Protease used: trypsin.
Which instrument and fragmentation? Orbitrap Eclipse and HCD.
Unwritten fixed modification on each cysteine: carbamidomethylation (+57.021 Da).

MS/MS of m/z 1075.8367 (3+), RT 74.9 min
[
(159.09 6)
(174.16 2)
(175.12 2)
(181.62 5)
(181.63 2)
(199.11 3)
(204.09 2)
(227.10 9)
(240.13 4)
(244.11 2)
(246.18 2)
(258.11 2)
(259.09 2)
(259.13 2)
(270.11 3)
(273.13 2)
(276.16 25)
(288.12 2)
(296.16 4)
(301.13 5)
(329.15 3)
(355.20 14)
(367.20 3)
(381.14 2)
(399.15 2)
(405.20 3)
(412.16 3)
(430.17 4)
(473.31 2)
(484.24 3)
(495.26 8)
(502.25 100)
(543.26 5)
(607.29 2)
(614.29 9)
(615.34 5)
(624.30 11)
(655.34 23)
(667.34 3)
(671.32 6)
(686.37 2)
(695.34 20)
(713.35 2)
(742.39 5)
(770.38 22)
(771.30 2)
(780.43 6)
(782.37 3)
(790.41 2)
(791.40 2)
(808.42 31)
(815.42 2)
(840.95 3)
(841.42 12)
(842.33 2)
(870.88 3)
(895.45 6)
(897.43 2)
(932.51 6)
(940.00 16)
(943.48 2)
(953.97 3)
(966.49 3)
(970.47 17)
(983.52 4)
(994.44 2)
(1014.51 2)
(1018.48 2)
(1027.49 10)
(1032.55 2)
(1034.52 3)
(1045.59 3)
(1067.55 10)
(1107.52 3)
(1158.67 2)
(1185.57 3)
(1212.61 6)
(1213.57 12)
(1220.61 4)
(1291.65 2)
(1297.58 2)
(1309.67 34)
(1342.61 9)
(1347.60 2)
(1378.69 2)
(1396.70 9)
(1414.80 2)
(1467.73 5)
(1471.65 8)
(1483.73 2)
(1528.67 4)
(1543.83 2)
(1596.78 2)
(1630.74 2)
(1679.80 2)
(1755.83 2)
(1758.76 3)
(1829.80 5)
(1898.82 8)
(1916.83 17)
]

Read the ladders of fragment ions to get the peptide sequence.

The precursor's neutral mass is 3224.488 Da, given m/z 1075.8367 and charge 3+.

Beginning at water plus a proton (19.018), read the y ions from the C-terminus:
y2 276.16: +257.14 = perhaps E + K, or R + T (order unknown)
y3 405.20: +129.04 = E
y4 502.25: +97.05 = P
y5 615.34: +113.09 = L/I
y6 686.37: +71.03 = A
y7 815.42: +129.05 = E
y8 943.48: +128.06 = Q
y9 1014.51: +71.03 = A
y11 1212.61: +198.10 = perhaps P + T (order unknown)
y12 1309.67: +97.06 = P
y13 1396.70: +87.03 = S
y14 1467.73: +71.03 = A
y15 1596.78: +129.05 = E
Interval from the last y ion to the full peptide (MH+): 1628.72 = a stretch of undetermined residues

Beginning at a proton (1.007), read the b ions from the N-terminus:
b2 301.13: +300.12 = perhaps H + Y, or N + W (order unknown)
b3 430.17: +129.04 = E
b4 543.26: +113.09 = L/I
b5 614.29: +71.03 = A
b6 671.32: +57.03 = G
b7 770.38: +99.06 = V
b8 841.42: +71.04 = A
b9 970.47: +129.05 = E
b10 1027.49: +57.02 = G
b11 1213.57: +186.08 = W
b12 1342.61: +129.04 = E
b13 1471.65: +129.04 = E
b14 1528.67: +57.02 = G
b16 1758.76: +230.09 = perhaps E + T, or M + V (order unknown)
b17 1829.80: +71.04 = A
b18 1916.83: +87.03 = S

Between the cleavages of b 1528.67 and y 1596.78, by the precursor mass: 101.05 = T

Together the steps give <gap 300.12>ELAGVAEGWEEGTEASP<gap 198.10>AQEALPE<gap 257.14>, with each open stretch written as its mass. L is written for L/I.

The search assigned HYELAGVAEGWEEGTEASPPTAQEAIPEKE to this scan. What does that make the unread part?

HY accounts for the 300.12 gap (calc. 300.122).
PT accounts for the 198.10 gap (calc. 198.100).
KE accounts for the 257.14 gap (calc. 257.138).
Its calculated mass is 3224.479 Da, and the precursor gives 3224.488.

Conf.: confident
Fragment assignments:
imm. W 159.09
int(PT) 199.11
int(PE) 227.10
int(GW) 244.11
int(QE) 258.11
int(EE) 259.09
y2-NH3 259.13
int(EGT-H2O) 270.11
a2 273.13
y2 276.16
int(EGT) 288.12
int(PPT) 296.16
b2 301.13
int(AQE) 329.15
int(PEK) 355.20
int(PPTA) 367.20
y3 405.20
b3-H2O 412.16
b3 430.17
y4-H2O 484.24
int(PPTAQ) 495.26
y4 502.25
b4 543.26
b11 2+ 607.29
b5 614.29
y5 615.34
int(PPTAQE) 624.30
y12 2+ 655.34
b6 671.32
y6 686.37
a7 742.39
b7 770.38
y7 815.42
b8 841.42
b16-H2O 2+ 870.88
y8 943.48
b9 970.47
y9 1014.51
b10 1027.49
a11 1185.57
y11 1212.61
b11 1213.57
y12-H2O 1291.65
b25-NH3 2+ 1297.58
y12 1309.67
b12 1342.61
y13-H2O 1378.69
y13 1396.70
y14 1467.73
b13 1471.65
b14 1528.67
y15 1596.78
y16-H2O 1679.80
b16 1758.76
b17 1829.80
b18-H2O 1898.82
b18 1916.83